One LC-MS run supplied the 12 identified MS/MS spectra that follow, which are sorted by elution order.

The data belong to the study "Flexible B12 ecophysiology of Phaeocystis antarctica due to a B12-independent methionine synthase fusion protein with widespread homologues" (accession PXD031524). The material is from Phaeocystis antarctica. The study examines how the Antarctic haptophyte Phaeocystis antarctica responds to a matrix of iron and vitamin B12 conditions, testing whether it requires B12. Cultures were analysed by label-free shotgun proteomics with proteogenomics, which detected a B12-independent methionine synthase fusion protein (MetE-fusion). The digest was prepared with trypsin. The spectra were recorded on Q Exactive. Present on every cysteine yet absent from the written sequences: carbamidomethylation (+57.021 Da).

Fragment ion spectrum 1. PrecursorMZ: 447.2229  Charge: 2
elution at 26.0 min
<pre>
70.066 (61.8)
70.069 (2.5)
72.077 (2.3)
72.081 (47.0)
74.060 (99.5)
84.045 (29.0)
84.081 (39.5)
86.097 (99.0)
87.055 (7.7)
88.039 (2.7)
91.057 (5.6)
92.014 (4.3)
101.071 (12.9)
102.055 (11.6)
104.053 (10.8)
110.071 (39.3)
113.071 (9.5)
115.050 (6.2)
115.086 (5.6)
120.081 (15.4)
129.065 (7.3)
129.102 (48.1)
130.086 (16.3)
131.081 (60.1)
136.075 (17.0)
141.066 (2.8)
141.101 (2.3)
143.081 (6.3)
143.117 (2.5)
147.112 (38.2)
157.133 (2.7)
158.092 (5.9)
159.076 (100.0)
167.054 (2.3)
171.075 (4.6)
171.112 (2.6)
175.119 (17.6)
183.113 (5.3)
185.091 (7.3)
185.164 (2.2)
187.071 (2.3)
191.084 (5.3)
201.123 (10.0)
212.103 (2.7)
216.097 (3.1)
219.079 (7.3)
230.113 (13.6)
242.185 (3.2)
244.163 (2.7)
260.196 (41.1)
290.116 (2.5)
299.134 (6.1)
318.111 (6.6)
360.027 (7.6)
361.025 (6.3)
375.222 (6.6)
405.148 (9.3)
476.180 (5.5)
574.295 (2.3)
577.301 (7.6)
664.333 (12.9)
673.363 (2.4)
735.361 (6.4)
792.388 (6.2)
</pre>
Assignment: TGASMADIK [almost certain]
Intensity explained: 64%; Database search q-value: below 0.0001
Explained peaks: y1 147.112; y2 260.196; y3 375.222; y5 577.301; y6 664.333; y7 735.361; y8 792.388; b2 159.076; b3 230.113; y1-H2O 129.102; y1-NH3 130.086; y2-H2O 242.185; b2-H2O 141.066; b3-H2O 212.103; b4-H2O 299.134; a1 74.060; a2 131.081; internal GA-CO 101.071; internal GA 129.065; internal AD 187.071; internal SM-CO 191.084; internal GAS 216.097; internal SM 219.079; internal ASM 290.116; internal MAD 318.111; imm(K-NH3) 84.081; imm(L/I) 86.097; imm(D) 88.039; imm(M) 104.053

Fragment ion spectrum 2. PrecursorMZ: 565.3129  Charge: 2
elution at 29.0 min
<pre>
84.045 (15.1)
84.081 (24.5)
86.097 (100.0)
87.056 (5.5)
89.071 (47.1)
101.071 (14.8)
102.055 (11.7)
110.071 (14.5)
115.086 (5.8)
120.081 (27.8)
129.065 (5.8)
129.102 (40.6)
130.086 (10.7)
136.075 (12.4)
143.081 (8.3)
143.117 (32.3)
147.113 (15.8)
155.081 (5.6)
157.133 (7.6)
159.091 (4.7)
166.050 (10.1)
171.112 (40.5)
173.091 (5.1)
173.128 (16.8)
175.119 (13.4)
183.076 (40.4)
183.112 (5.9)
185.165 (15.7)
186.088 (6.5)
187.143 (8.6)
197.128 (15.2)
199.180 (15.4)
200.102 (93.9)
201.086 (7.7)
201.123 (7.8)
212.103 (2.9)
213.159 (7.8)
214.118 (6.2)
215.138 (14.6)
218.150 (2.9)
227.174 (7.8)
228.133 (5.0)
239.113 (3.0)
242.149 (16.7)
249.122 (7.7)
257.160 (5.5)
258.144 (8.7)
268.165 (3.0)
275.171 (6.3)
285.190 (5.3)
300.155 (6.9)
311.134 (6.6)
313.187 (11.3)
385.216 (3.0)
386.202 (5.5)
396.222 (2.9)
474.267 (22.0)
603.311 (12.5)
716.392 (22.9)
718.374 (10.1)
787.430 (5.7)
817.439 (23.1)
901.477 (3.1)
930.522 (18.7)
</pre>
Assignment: AQLTLEAQQK [almost certain]
Intensity explained: 60%; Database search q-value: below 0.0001; Source protein: Uncharacterized protein (PANT1444_LOCUS19509, A0A7S0I1X1)
Explained peaks: y1 147.113; y2 275.171; y4 474.267; y5 603.311; y6 716.392; y7 817.439; y8 930.522; b2 200.102; b3 313.187; y1-H2O 129.102; y1-NH3 130.086; y2-H2O 257.160; y2-NH3 258.144; y3-H2O 385.216; y3-NH3 386.202; b2-NH3 183.076; b4-H2O 396.222; a3 285.190; internal EA-CO 173.091; internal LT-CO 187.143; internal LT-H2O 197.128; internal EA 201.086; internal LT 215.138; internal QL 242.149; imm(E-H2O) 84.045; imm(K-NH3) 84.081; imm(L/I) 86.097; imm(Q) 101.071; imm(E) 102.055

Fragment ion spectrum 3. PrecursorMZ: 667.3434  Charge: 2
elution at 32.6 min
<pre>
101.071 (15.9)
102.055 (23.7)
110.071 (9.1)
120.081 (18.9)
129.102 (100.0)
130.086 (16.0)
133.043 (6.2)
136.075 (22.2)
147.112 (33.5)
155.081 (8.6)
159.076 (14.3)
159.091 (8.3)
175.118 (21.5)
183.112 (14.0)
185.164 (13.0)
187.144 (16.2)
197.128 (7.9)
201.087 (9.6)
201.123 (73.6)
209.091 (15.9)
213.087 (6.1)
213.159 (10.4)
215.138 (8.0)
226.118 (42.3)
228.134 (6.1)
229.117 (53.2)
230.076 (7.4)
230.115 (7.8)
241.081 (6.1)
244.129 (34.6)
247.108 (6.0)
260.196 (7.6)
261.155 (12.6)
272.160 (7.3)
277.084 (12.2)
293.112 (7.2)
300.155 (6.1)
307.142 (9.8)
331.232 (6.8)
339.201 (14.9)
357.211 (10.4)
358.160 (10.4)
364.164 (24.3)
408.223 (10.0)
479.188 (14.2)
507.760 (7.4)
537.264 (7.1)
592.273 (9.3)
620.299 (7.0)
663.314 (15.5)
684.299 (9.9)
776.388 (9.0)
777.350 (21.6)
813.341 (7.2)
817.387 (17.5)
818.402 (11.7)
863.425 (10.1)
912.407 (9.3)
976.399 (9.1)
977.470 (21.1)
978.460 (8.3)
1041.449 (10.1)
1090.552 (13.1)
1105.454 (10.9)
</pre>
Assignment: DKINSIALDGCK [almost certain]
Intensity explained: 40%; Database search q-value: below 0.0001; Source protein: C-CAP/cofactor C-like domain-containing protein (PANT1444_LOCUS18842, A0A7S0I044)
Explained peaks: y1 147.112; y2 307.142; y3 364.164; y4 479.188; y5 592.273; y6 663.314; y7 776.388; y8 863.425; y9 977.470; y10 1090.552; b2 244.129; b3 357.211; y1-H2O 129.102; y1-NH3 130.086; y10-NH3^2+ 537.264; b2-H2O 226.118; b3-H2O 339.201; internal SIA 272.160; internal ALD 300.155; imm(C(cam)) 133.043

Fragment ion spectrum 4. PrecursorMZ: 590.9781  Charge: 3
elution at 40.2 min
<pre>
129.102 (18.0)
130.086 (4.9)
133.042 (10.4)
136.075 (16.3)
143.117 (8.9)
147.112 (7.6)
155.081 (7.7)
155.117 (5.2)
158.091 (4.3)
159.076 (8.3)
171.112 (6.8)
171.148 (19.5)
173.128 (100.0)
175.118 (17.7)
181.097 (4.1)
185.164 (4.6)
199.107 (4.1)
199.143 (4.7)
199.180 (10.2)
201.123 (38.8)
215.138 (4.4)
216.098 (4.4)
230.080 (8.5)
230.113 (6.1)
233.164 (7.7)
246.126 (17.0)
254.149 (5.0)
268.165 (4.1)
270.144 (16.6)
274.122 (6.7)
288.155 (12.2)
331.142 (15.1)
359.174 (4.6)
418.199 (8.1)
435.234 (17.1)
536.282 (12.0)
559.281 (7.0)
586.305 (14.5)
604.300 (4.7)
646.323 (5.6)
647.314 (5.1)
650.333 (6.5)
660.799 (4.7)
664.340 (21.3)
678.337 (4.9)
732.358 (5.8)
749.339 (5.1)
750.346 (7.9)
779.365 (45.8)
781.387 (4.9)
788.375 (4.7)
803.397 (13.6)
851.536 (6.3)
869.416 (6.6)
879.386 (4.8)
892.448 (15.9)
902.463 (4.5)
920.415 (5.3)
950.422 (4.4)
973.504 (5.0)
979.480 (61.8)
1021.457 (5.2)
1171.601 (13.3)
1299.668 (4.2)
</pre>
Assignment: VVCLGAPTAVAQADRDK [almost certain]
Intensity explained: 19%; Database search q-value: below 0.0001; Source protein: Uncharacterized protein (PANT1444_LOCUS638, A0A7S0HBH3)
Explained peaks: y1 147.112; y5 604.300; y6 732.358; y7 803.397; y8 902.463; y9 973.504; y11 1171.601; y11^2+ 586.305; y13 1299.668; y13^2+ 650.333; b2 199.143; b3 359.174; y1-H2O 129.102; y1-NH3 130.086; a2 171.148; imm(C(cam)) 133.042

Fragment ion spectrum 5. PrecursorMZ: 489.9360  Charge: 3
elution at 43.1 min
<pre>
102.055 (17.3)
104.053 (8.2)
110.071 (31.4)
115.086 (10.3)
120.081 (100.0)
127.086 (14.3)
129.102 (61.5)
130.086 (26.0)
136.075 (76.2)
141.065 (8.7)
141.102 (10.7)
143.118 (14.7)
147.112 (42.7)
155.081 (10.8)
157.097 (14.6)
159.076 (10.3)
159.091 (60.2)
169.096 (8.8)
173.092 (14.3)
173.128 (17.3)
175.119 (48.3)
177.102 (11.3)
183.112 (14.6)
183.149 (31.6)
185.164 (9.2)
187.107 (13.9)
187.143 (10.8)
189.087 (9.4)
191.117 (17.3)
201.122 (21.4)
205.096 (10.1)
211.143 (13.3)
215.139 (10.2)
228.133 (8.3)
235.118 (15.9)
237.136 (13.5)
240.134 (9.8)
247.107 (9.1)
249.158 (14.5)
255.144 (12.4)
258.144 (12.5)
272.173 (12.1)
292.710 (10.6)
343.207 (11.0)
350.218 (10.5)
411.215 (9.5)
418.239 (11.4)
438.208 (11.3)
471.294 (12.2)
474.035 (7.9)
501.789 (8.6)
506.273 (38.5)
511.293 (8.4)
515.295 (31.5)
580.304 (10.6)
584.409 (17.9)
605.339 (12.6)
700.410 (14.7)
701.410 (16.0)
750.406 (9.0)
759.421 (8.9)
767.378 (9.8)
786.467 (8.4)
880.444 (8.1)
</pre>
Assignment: VGFGSPHTLTPAGVK [highly likely]
Intensity explained: 27%; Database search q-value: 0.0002; Source protein: AMP-dependent synthetase/ligase domain-containing protein (PANT1444_LOCUS4085, A0A7S0HFZ1)
Explained peaks: y1 147.112; y5 471.294; y8 786.467; b2 157.097; y1-NH3 130.086; y10-H2O^2+ 501.789; a2 129.102; internal AGV 228.133; imm(H) 110.071; imm(F) 120.081

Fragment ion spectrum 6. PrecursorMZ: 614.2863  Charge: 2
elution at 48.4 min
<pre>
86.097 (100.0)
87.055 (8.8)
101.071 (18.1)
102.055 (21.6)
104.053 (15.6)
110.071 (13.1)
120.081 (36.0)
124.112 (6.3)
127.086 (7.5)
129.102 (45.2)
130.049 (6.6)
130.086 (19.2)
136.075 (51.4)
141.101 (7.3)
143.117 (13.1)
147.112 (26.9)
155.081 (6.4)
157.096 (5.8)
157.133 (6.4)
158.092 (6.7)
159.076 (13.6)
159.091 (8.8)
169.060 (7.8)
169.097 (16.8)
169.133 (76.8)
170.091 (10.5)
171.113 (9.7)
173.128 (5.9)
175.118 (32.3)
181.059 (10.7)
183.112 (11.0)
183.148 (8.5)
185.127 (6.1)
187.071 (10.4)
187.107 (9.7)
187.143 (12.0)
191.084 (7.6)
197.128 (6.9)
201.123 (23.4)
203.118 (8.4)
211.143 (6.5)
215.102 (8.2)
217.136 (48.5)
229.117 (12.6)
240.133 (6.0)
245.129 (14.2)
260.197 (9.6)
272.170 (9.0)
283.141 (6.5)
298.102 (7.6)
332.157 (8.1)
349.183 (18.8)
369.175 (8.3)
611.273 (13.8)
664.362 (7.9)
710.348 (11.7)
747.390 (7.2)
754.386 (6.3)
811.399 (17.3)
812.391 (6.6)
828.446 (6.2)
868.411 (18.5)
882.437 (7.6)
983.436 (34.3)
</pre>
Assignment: LMDGTVFDSSR [almost certain]
Intensity explained: 37%; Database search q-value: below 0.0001; Source protein: peptidylprolyl isomerase (PANT1444_LOCUS14885, A0A7S0EZY9)
Explained peaks: y1 175.118; y3 349.183; y5 611.273; y6 710.348; y7 811.399; y8 868.411; y9 983.436; b2 245.129; y1-NH3 158.092; y3-NH3 332.157; a2 217.136; imm(L/I) 86.097; imm(M) 104.053; imm(F) 120.081

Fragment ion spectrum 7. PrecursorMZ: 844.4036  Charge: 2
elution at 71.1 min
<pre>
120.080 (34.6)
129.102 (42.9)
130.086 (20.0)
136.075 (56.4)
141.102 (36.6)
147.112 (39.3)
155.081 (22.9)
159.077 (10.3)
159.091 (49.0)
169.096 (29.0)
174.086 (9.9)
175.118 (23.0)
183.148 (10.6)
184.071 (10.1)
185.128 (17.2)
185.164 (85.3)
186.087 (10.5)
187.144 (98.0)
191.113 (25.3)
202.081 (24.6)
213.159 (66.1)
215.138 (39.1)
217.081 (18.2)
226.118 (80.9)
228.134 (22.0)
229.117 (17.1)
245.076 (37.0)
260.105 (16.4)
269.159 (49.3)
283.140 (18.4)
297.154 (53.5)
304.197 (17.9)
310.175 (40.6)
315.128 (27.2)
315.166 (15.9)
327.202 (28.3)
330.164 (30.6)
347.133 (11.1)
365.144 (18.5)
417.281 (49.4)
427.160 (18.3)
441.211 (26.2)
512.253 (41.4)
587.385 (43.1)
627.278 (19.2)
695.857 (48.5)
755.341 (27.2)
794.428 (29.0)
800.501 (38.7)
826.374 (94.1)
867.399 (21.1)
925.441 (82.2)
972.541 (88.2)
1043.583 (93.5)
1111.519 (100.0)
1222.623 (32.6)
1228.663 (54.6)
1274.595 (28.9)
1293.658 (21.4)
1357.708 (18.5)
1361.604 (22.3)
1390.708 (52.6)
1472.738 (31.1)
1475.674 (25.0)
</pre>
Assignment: VLNSYWVAQDAMYK [highly likely]
Intensity explained: 42%; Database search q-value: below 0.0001; Source protein: Ribosomal protein L15 (PANT1444_LOCUS1709, A0A7S0HAE4)
Explained peaks: y1 147.112; y2 310.175; y3 441.211; y4 512.253; y5 627.278; y6 755.341; y7 826.374; y8 925.441; y9 1111.519; y10 1274.595; y11 1361.604; b2 213.159; b3 327.202; y1-H2O 129.102; y1-NH3 130.086; a2 185.164; internal LNS-H2O 297.154; internal AQD 315.128; internal LNS 315.166; internal NSY-H2O 347.133; internal NSY 365.144; imm(Y) 136.075; imm(W) 159.091

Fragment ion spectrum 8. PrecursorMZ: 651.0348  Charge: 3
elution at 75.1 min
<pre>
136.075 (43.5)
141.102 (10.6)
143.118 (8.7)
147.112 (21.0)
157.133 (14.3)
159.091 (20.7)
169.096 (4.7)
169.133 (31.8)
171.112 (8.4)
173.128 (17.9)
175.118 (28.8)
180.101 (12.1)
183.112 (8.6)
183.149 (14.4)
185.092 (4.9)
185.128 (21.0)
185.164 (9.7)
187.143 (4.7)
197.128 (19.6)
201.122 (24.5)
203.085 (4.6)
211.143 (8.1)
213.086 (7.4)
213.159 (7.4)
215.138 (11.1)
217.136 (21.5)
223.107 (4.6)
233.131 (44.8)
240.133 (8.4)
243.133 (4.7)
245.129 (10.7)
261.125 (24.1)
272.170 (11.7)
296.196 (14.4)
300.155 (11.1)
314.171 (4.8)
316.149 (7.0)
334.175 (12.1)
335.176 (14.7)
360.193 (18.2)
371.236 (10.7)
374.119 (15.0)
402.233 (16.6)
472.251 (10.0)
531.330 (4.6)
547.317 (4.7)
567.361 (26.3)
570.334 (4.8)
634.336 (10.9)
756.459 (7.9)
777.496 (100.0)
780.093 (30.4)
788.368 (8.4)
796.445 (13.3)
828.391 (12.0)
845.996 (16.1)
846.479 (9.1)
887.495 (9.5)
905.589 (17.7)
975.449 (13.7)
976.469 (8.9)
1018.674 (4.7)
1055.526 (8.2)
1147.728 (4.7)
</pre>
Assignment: M(ox)LVTVDEELKPLPVPVR [almost certain]
Intensity explained: 38%; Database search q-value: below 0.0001; Source protein: 26S proteasome non-ATPase regulatory subunit RPN1 C-terminal domain-containing protein (PANT1444_LOCUS9254, A0A7S0HML4)
Explained peaks: y1 175.118; y3 371.236; y5 567.361; y7 777.496; y8 905.589; y9 1018.674; y10 1147.728; y14^2+ 796.445; y15^2+ 845.996; b2 261.125; b3 360.193; b2-CH4SO 197.128; b3-CH4SO 296.196; a2 233.131; internal TVD 316.149; internal DEE 374.119

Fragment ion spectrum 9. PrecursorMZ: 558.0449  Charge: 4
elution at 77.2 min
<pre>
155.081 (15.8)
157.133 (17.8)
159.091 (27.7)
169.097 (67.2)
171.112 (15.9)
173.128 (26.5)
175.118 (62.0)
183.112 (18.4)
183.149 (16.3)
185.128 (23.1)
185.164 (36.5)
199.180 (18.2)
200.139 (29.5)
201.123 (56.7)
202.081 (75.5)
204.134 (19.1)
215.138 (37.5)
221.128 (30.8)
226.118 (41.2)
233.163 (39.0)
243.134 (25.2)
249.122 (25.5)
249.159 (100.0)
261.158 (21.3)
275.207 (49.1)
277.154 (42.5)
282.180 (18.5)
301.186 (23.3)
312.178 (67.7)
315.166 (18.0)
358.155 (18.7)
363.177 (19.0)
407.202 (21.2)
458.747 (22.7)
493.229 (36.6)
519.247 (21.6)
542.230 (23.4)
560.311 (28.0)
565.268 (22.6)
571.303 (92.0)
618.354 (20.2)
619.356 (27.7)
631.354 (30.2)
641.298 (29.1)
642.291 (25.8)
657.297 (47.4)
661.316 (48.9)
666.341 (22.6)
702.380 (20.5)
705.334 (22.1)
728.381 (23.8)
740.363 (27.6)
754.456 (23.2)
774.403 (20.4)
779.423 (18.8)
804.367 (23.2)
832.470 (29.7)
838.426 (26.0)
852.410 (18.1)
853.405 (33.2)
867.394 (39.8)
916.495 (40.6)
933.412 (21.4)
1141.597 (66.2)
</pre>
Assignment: YLESPALSNIPQHLEFDKK [almost certain]
Intensity explained: 31%; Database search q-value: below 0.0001; Source protein: Ribosomal protein S4 (rps4, G9FIC9)
Explained peaks: y2 275.207; y5 666.341; y6 779.423; y7 916.495; y7^2+ 458.747; y9 1141.597; y9^2+ 571.303; y12^2+ 728.381; b2 277.154; b4 493.229; b6 661.316; b7 774.403; a2 249.159; internal PAL 282.180; internal LSN 315.166; internal PQH 363.177

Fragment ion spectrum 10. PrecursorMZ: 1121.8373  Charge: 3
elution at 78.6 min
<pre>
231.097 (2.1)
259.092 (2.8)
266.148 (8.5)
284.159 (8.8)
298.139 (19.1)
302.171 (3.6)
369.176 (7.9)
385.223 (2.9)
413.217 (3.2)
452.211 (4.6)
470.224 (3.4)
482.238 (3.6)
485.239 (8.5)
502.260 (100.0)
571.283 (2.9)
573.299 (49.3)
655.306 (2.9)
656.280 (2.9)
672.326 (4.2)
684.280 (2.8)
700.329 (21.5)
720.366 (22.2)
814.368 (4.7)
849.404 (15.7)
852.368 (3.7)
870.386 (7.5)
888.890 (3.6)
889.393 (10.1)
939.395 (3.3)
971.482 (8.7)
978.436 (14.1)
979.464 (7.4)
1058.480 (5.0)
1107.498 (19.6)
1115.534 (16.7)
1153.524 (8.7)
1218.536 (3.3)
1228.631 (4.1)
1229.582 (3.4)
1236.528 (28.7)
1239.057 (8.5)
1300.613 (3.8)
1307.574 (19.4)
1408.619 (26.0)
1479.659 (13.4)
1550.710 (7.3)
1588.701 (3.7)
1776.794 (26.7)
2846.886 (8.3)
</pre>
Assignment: TISVEDEGGPPAFSAEPEAATAEEEEFAPTER [highly likely]
Intensity explained: 77%; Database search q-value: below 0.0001; Source protein: EF-hand domain-containing protein (PANT1444_LOCUS5091, A0A7S0E816)
Explained peaks: y4 502.260; y5 573.299; y6 720.366; y7 849.404; y8 978.436; y9 1107.498; y10 1236.528; y11 1307.574; y12 1408.619; y13 1479.659; y14 1550.710; y16 1776.794; y16^2+ 888.890; b3 302.171; b12 1153.524; b13 1300.613; y4-NH3 485.239; y10-H2O 1218.536; b3-H2O 284.159; b9-H2O 870.386; internal TE 231.097; internal EE 259.092; internal PPA 266.148; internal AEP 298.139; internal PEAA 369.176; internal PPAF 413.217; internal PEAAT 470.224; internal PPAFSA 571.283

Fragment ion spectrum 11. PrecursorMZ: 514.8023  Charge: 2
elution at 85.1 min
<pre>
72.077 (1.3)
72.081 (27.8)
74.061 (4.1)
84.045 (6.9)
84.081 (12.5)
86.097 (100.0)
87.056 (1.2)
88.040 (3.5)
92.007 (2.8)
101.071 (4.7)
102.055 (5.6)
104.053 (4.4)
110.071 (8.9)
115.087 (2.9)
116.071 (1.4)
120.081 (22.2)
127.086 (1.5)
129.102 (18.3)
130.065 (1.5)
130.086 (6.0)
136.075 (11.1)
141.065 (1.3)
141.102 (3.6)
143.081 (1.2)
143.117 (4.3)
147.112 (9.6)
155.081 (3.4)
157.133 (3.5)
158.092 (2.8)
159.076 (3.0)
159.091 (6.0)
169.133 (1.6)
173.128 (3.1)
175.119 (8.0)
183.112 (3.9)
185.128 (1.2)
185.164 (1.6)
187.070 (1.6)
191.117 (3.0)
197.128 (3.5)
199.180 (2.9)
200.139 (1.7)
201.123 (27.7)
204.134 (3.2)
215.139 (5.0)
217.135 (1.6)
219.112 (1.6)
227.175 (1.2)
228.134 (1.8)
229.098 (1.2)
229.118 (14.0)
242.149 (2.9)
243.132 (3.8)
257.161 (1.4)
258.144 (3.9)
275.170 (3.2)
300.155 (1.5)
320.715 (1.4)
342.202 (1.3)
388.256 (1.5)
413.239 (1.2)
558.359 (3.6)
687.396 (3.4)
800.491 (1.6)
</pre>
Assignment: DLLEGLLQK [almost certain]
Intensity explained: 62%; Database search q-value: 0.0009; Source protein: Protein kinase domain-containing protein (PANT1444_LOCUS9391, A0A7S0HKF6)
Explained peaks: y1 147.112; y2 275.170; y3 388.256; y5 558.359; y6 687.396; y7 800.491; b2 229.118; b3 342.202; y1-H2O 129.102; y1-NH3 130.086; y2-H2O 257.161; y2-NH3 258.144; a1 88.040; a2 201.123; internal EG-CO 159.076; internal EG 187.070; internal LL-CO 199.180; internal LE-CO 215.139; internal LL 227.175; internal LQ 242.149; internal LE 243.132; internal LEG 300.155; internal LLEG 413.239; imm(E-H2O) 84.045; imm(K-NH3) 84.081; imm(L/I) 86.097; imm(Q) 101.071; imm(E) 102.055

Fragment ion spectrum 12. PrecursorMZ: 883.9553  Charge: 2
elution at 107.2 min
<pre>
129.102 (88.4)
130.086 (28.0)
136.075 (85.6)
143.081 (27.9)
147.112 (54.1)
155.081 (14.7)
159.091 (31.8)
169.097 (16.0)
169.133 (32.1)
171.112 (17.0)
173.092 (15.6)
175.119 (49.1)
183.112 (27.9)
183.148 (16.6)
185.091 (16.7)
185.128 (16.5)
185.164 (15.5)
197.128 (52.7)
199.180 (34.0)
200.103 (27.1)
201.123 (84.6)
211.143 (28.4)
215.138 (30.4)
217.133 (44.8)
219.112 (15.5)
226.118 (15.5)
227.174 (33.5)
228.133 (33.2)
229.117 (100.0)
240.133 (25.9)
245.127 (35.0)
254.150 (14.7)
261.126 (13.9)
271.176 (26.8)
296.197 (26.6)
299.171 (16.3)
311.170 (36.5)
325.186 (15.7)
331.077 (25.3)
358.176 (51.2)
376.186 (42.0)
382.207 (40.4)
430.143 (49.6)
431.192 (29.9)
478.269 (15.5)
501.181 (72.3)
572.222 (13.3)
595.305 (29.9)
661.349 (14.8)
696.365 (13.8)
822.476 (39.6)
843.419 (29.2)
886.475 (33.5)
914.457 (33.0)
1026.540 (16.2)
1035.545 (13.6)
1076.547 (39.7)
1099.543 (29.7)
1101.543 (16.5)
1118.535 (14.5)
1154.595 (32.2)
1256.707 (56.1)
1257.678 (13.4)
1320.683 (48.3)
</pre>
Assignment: EVFAPFGELAEVALM(ox)K [highly likely]
Intensity explained: 27%; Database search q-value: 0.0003; Source protein: RRM domain-containing protein (PANT1444_LOCUS18097, A0A7S0HYH2)
Explained peaks: y1 147.112; y4 478.269; y12 1320.683; y13^2+ 696.365; b2 229.117; b3 376.186; y1-H2O 129.102; y1-NH3 130.086; b3-H2O 358.176; a2 201.123; internal PFGE 431.192